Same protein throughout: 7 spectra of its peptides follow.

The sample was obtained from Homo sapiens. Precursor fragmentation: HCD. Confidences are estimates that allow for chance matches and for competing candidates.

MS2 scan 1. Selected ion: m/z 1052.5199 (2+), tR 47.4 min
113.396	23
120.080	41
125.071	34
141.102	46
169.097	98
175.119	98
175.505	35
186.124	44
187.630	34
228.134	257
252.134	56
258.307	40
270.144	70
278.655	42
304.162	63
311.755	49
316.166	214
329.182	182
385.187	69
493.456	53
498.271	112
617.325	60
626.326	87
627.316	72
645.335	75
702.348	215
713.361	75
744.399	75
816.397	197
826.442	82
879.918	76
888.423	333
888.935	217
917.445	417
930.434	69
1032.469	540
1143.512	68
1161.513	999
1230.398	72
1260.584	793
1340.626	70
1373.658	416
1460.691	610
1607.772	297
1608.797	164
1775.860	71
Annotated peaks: 175.119 = y1 +R, 304.162 = y2 +E, 645.335 = y5 +NQV, 702.348 = y6 +G, 816.397 = y7 +N, 917.445 = y8 +T, 1032.469 = y9 +D, 1161.513 = y10 +E, 1260.584 = y11 +V, 1373.658 = y12 +L, 1460.691 = y13 +S, 1607.772 = y14 +F, 1775.860 = y16 +PA, 888.423 = y16²⁺, 228.134 = b2 +LN, 329.182 = b3 +T, 1143.512 = y10-H2O, 879.918 = y16-NH3²⁺, 930.434 = y17-NH3²⁺, 626.326 = b6-H2O, 627.316 = b6-NH3, 713.361 = b7-H2O, 826.442 = b8-H2O, 141.102 = int. PA-CO, 169.097 = int. PA, 252.134 = int. TPA-H2O, 270.144 = int. TPA, 316.166 = int. PAF, 120.080 = immonium F
Proposed peptides:
  LNTPAFSLVEDTNGNQVER (99%)

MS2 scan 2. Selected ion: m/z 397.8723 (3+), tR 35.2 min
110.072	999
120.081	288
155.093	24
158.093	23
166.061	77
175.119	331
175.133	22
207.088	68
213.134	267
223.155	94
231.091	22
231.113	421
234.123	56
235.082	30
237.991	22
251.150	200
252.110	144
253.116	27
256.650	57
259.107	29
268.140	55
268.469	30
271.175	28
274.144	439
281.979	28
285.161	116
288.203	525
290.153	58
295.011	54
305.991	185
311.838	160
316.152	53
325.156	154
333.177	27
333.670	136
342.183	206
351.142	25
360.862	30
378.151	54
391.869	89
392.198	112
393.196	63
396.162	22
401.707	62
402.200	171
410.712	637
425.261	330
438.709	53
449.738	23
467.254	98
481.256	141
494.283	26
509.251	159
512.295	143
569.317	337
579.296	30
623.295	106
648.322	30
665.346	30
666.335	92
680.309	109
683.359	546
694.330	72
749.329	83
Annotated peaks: 175.119 = y1 +R, 288.203 = y2 +L, 425.261 = y3 +H, 213.134 = y3²⁺, 512.295 = y4 +S, 256.650 = y4²⁺, 569.317 = y5 +G, 285.161 = y5²⁺, 683.359 = y6 +N, 342.183 = y6²⁺, 410.712 = y7²⁺ +H, 274.144 = y7³⁺, 467.254 = y8²⁺ +L, 311.838 = y8³⁺, 360.862 = y9³⁺ +F, 259.107 = b2 +[Gln->pyro-Glu]-QF, 509.251 = b4 +LH, 623.295 = b5 +N, 680.309 = b6 +G, 158.093 = y1-NH3, 271.175 = y2-NH3, 494.283 = y4-H2O, 665.346 = y6-H2O, 666.335 = y6-NH3, 333.177 = y6-H2O²⁺, 333.670 = y6-NH3²⁺, 401.707 = y7-H2O²⁺, 402.200 = y7-NH3²⁺, 749.329 = b7-H2O, 231.113 = a2, 481.256 = a4, 391.869 = precursor-H2O³⁺, 392.198 = precursor-NH3³⁺, 223.155 = int. LH-CO, 251.150 = int. LH, 252.110 = int. HN, 396.162 = int. HNGS, 110.072 = immonium H, 120.081 = immonium F
Proposed peptides:
  [Gln->pyro-Glu]-QFLHNGSHLR (99%)

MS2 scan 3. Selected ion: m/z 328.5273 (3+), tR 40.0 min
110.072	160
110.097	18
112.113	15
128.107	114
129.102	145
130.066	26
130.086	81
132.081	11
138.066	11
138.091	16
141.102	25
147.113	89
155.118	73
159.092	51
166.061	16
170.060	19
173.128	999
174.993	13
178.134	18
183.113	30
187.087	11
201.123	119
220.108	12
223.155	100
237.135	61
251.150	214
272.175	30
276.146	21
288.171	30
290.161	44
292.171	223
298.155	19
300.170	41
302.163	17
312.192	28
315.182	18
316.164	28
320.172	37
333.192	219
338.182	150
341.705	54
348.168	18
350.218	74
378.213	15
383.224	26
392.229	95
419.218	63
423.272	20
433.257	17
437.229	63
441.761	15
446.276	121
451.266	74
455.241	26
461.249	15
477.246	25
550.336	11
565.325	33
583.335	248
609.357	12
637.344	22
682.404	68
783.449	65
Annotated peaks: 147.113 = y1 +K, 333.192 = y2 +W, 446.276 = y3 +L, 583.335 = y4 +H, 292.171 = y4²⁺, 682.404 = y5 +V, 341.705 = y5²⁺, 783.449 = y6 +T, 392.229 = y6²⁺, 441.761 = y7²⁺ +V, 201.123 = b2 +TV, 129.102 = y1-H2O, 130.086 = y1-NH3, 315.182 = y2-H2O, 316.164 = y2-NH3, 565.325 = y4-H2O, 183.113 = b2-H2O, 383.224 = b4-H2O, 173.128 = a2, 223.155 = int. HL-CO, 237.135 = int. VH, 251.150 = int. HL, 272.175 = int. LW-CO, 300.170 = int. LW, 320.172 = int. TVH-H2O, 338.182 = int. TVH, 350.218 = int. VHL, 437.229 = int. HLW, 451.266 = int. TVHL, 110.072 = immonium H, 159.092 = immonium W
Proposed peptides:
  TVTVHLWK (99%)

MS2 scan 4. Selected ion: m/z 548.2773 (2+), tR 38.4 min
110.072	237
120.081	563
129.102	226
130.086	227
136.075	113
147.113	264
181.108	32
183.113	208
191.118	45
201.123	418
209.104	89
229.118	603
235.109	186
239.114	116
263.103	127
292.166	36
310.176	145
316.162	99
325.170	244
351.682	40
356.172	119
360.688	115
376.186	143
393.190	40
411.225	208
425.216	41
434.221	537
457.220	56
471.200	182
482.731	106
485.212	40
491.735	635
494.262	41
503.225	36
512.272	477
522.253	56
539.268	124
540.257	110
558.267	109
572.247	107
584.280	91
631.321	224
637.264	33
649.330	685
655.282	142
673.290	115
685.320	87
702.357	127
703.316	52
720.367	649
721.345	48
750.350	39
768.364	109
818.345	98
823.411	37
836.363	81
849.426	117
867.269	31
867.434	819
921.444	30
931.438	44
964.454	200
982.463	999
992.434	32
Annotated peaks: 147.113 = y1 +K, 310.176 = y2 +Y, 411.225 = y3 +T, 512.272 = y4 +T, 649.330 = y5 +H, 325.170 = y5²⁺, 720.367 = y6 +A, 360.688 = y6²⁺, 867.434 = y7 +F, 434.221 = y7²⁺, 982.463 = y8 +D, 491.735 = y8²⁺, 229.118 = b2 +ID, 376.186 = b3 +F, 584.280 = b5 +AH, 129.102 = y1-H2O, 130.086 = y1-NH3, 292.166 = y2-H2O, 494.262 = y4-H2O, 631.321 = y5-H2O, 316.162 = y5-H2O²⁺, 702.357 = y6-H2O, 351.682 = y6-H2O²⁺, 849.426 = y7-H2O, 425.216 = y7-H2O²⁺, 964.454 = y8-H2O, 482.731 = y8-H2O²⁺, 768.364 = b7-H2O, 931.438 = b8-H2O, 201.123 = a2, 539.268 = precursor-H2O²⁺, 181.108 = int. AH-CO, 209.104 = int. AH, 235.109 = int. DF-CO, 239.114 = int. HT, 263.103 = int. DF, 356.172 = int. FAH, 457.220 = int. FAHT, 471.200 = int. DFAH, 503.225 = int. HTTY, 110.072 = immonium H, 120.081 = immonium F, 136.075 = immonium Y
Proposed peptides:
  IDFAHTTYK (99%)

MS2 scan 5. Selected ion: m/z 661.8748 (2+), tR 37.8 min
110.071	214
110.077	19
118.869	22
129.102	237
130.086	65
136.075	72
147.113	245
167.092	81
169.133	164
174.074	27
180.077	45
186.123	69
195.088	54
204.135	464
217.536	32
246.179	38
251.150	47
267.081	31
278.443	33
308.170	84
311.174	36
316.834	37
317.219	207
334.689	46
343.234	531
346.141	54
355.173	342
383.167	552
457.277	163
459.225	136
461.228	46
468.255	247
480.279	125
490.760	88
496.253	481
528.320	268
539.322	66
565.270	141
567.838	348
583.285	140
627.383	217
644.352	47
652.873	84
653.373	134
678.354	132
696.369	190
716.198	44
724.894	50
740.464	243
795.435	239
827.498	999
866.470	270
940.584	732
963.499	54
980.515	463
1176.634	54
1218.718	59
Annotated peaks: 147.113 = y1 +K, 246.179 = y2 +V, 343.234 = y3 +P, 457.277 = y4 +N, 528.320 = y5 +A, 627.383 = y6 +V, 740.464 = y7 +L, 827.498 = y8 +S, 940.584 = y9 +L, 539.322 = y10²⁺ +H, 567.838 = y11²⁺ +G, 383.167 = b4, 496.253 = b5 +L, 583.285 = b6 +S, 696.369 = b7 +L, 795.435 = b8 +V, 866.470 = b9 +A, 980.515 = b10 +N, 490.760 = b10²⁺, 1176.634 = b12 +PV, 129.102 = y1-H2O, 130.086 = y1-NH3, 565.270 = b6-H2O, 678.354 = b7-H2O, 963.499 = b10-NH3, 355.173 = a4, 468.255 = a5, 652.873 = precursor-H2O²⁺, 167.092 = int. GH-CO, 195.088 = int. GH, 251.150 = int. HL, 308.170 = int. GHL, 110.071 = immonium H, 653.373 = precursor-H2O²⁺ iso1
Proposed peptides:
  STGHLSLVANPVK (99%)

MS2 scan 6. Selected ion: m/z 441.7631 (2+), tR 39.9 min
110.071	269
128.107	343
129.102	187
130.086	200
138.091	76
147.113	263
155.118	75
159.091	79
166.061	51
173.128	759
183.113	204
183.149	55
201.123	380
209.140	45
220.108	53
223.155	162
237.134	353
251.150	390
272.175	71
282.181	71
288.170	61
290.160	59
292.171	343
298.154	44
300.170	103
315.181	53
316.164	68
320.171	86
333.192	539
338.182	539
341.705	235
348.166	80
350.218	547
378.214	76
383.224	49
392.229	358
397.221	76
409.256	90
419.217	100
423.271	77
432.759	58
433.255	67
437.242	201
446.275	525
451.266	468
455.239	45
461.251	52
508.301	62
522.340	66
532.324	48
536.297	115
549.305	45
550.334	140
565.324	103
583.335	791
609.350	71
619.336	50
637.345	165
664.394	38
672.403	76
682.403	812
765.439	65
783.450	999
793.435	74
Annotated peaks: 147.113 = y1 +K, 333.192 = y2 +W, 446.275 = y3 +L, 583.335 = y4 +H, 292.171 = y4²⁺, 682.403 = y5 +V, 341.705 = y5²⁺, 783.450 = y6 +T, 392.229 = y6²⁺, 201.123 = b2 +VT, 550.334 = b5 +VHL, 129.102 = y1-H2O, 130.086 = y1-NH3, 315.181 = y2-H2O, 316.164 = y2-NH3, 565.324 = y4-H2O, 765.439 = y6-H2O, 383.224 = y6-H2O²⁺, 183.113 = b2-H2O, 282.181 = b3-H2O, 532.324 = b5-H2O, 173.128 = a2, 522.340 = a5, 432.759 = precursor-H2O²⁺, 209.140 = int. VH-CO, 223.155 = int. HL-CO, 237.134 = int. VH, 251.150 = int. HL, 272.175 = int. LW-CO, 300.170 = int. LW, 320.171 = int. TVH-H2O, 338.182 = int. TVH, 350.218 = int. VHL, 451.266 = int. TVHL, 536.297 = int. VHLW, 110.071 = immonium H, 159.091 = immonium W
Proposed peptides:
  VTVHLWK (99%)

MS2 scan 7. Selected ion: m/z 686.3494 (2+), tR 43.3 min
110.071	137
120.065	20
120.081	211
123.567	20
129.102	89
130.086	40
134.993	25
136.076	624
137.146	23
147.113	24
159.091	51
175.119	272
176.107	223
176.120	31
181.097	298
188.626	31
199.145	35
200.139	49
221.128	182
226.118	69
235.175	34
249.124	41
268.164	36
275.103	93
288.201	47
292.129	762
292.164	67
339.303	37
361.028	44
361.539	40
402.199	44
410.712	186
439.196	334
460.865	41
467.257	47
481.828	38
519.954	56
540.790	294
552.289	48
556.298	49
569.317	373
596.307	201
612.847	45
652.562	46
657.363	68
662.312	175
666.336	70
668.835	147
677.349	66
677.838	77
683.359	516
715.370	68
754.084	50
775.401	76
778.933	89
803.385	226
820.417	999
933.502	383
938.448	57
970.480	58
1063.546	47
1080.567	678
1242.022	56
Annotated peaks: 175.119 = y1 +R, 288.201 = y2 +L, 569.317 = y5 +GSH, 683.359 = y6 +N, 820.417 = y7 +H, 410.712 = y7²⁺, 933.502 = y8 +L, 467.257 = y8²⁺, 1080.567 = y9 +F, 540.790 = y9²⁺, 292.129 = b2 +YQ, 439.196 = b3 +F, 552.289 = b4 +L, 803.385 = b6 +HN, 402.199 = b6²⁺, 666.336 = y6-NH3, 1063.546 = y9-NH3, 596.307 = y10-NH3²⁺, 275.103 = b2-NH3, 677.349 = precursor-H2O²⁺, 677.838 = precursor-NH3²⁺, 110.071 = immonium H, 120.081 = immonium F, 136.076 = immonium Y, 176.120 = y1 iso1
Proposed peptides:
  YQFLHNGSHLR (99%)

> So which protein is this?
Inositol hexakisphosphate kinase 3 (IP6K3, Q96PC2).

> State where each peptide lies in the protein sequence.
TVTVHLWK (68-75), VTVHLWK (69-75), STGHLSLVANPVK (77-89), LNTPAFSLVEDTNGNQVER (150-168), YQFLHNGSHLR (285-295), QFLHNGSHLR (286-295), IDFAHTTYK (368-376).

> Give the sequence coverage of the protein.
60 of its 410 residues (15%).